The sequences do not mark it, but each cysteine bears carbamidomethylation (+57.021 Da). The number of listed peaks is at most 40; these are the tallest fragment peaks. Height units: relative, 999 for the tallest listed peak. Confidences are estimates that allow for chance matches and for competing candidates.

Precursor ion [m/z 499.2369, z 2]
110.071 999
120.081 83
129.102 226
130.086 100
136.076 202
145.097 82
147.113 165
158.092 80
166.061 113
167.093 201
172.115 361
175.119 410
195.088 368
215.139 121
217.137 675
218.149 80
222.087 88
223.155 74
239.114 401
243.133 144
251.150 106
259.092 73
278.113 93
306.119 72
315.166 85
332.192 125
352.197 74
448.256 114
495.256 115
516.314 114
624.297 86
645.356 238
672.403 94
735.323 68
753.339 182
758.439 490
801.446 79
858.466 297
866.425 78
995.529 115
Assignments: 147.113 is y1+ +K | 218.149 is y2+ +A | 332.192 is y3+ +N | 495.256 is y4+ +Y | 624.297 is y5+ +E | 753.339 is y6+ +E | 866.425 is y7+ +L | 129.102 is y1-H2O+ | 130.086 is y1-NH3+ | 315.166 is y3-NH3+ | 735.323 is y6-H2O+ | 217.137 is a2+ | 136.076 is Imm-Y
Rank 1: MLEEYNAK
How sure: confident
Modified residues: none | Calculated monoisotopic mass: 996.4586 Da | Intensity explained: 29% | Bonds covered: 7 of 7 | Neutral mass: 996.459 Da | Stretches of unproven order: none

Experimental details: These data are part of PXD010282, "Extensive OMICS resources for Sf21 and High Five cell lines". The study covers Spodoptera frugiperda and Trichoplusia ni. Experimental condition: strain: Sf21; material: cells; extract: tryptic peptides, high pH reversed-phase prefractionated; method: MaxQuant Andromeda peak list, HCD FTMS. Protease used: trypsin. Note that fragments of known charge are reported as if singly charged.